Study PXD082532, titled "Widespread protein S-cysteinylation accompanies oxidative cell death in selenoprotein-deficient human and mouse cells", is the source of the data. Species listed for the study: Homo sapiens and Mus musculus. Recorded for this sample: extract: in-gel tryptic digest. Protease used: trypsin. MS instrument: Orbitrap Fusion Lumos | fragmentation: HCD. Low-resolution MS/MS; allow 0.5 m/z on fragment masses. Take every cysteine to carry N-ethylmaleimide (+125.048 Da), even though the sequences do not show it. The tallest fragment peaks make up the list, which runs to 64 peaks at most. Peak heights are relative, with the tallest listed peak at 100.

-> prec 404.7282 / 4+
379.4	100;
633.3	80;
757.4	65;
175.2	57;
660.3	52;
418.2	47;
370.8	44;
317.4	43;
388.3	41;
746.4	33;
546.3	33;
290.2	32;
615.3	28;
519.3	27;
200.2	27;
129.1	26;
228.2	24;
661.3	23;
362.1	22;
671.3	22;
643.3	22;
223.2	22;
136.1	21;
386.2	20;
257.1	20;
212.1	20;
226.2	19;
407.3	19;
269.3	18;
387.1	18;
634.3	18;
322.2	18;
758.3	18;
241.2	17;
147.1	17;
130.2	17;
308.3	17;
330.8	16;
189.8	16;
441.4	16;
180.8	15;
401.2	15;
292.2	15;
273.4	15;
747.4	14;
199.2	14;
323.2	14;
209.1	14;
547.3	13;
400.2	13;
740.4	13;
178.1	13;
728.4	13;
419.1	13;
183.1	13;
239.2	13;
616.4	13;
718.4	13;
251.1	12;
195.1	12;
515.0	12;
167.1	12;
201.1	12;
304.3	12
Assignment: (+26)-ELHINLIPNKQDR
Est. probability: 75%
Next best: n/a
Peak assignments: 175.2 y1 | 241.2 a2 | 251.1 b2-18 | 269.3 b2 | 290.2 y2 | 317.4 b5^2+ | 379.4 y6^2+ | 388.3 b3-18 | 401.2 y3-17 | 418.2 y3 | 419.1 y3 isotope | 519.3 b4 | 546.3 y4 | 547.3 y4 isotope | 615.3 b5-18 | 633.3 b5 | 634.3 b5 isotope | 660.3 y5 | 661.3 y5 isotope | 728.4 b6-18 | 746.4 b6 | 747.4 b6 isotope | 757.4 y6 | 758.3 y6 isotope